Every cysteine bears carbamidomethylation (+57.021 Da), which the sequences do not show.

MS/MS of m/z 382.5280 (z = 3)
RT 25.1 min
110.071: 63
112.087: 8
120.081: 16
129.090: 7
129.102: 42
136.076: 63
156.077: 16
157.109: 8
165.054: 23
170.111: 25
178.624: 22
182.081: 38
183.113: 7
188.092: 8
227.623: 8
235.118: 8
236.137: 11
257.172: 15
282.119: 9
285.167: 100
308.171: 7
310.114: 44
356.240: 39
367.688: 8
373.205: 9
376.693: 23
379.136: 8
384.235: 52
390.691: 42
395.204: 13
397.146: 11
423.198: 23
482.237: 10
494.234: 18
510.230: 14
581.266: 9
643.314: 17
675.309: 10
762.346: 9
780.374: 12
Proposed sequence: RQVSN(deam)GHIAY
ID confidence: 98%
PTMs: deamidation on N5
Explained intensity: 65%
Source protein: Nck-associated protein 1 (NCKAP1, Q9Y2A7)
Observed mass: 1144.562 Da
Labelled peaks: immonium H at 110.071, immonium R-NH3 at 112.087, immonium Y at 136.076, y1 at 182.081, b4-NH3 2+ at 227.623, b4 2+ at 236.137, a2 at 257.172, b2 at 285.167, int(GHI) at 308.171, int(N(deam)GH) at 310.114, a3 at 356.240, b3 at 384.235, b7 2+ at 390.691, int(SN(deam)GH) at 397.146, int(N(deam)GHI) at 423.198, b6 at 643.314, y6 at 675.309, y7 at 762.346, b7 at 780.374

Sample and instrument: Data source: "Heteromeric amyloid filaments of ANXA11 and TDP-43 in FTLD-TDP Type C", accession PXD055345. Derived from Homo sapiens. The sample: material: prefrontal cortex, sarkosyl-insoluble filament extract; clinical group: FTLD-TDP type C; extract: sarkosyl-insoluble, chymotrypsin digest; fraction: 1. The protease here was chymotrypsin. How were the spectra acquired? On Q Exactive Plus, using HCD.